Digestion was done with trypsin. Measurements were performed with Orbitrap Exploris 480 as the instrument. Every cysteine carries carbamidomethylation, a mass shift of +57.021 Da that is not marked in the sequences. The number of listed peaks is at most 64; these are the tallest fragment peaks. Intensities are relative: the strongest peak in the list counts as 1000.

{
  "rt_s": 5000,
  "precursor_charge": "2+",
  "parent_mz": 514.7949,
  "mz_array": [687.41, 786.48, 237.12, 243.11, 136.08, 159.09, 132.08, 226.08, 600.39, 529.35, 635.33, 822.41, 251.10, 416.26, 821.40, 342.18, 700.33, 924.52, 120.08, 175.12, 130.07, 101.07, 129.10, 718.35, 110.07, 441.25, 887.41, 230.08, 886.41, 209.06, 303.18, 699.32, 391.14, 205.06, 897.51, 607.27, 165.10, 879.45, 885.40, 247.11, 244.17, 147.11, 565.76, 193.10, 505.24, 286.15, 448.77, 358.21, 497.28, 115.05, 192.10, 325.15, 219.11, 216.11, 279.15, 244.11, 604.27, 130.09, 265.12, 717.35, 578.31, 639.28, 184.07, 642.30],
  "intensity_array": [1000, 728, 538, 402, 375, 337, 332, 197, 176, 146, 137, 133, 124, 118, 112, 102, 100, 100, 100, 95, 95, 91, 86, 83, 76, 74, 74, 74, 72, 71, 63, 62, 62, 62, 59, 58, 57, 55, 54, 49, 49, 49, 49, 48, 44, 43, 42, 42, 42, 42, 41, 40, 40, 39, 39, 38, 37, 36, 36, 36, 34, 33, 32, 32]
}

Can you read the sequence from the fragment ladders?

Precursor m/z 514.7949, charge 2+, neutral mass 1027.575 Da.

y ions read from the C-terminal end; the starting point is water plus a proton (19.018):
y1 175.12: +156.10 = R
y2 303.18: +128.06 = Q
y3 416.26: +113.08 = L/I
y4 529.35: +113.09 = L/I
y5 600.39: +71.04 = A
y6 687.41: +87.02 = S
y7 786.48: +99.07 = V
Difference between MH+ and the last y ion: 242.10 = a gap, perhaps N + Q

Stepping through the b ions from the N-terminus, beginning from a proton (1.007):
b2 243.11: +242.10 = a gap, perhaps N + Q
b3 342.18: +99.07 = V

Together the steps give <gap 242.10>VSALLQR, with each open stretch written as its mass. L is written for L/I.

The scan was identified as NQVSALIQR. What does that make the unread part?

Gap 242.10 -> NQ (242.102)
The peptide's calculated mass is 1027.577 Da.

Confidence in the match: 99%
Fragment assignments: 687.41 (y6+), 786.48 (y7+), 243.11 (b2+), 226.08 (b2-NH3+), 600.39 (y5+), 529.35 (y4+), 416.26 (y3+), 342.18 (b3+), 175.12 (y1+), 101.07 (Q immonium), 303.18 (y2+), 897.51 (y8-NH3+), 286.15 (y2-NH3+), 448.77 (y8-H2O++), 325.15 (b3-NH3+)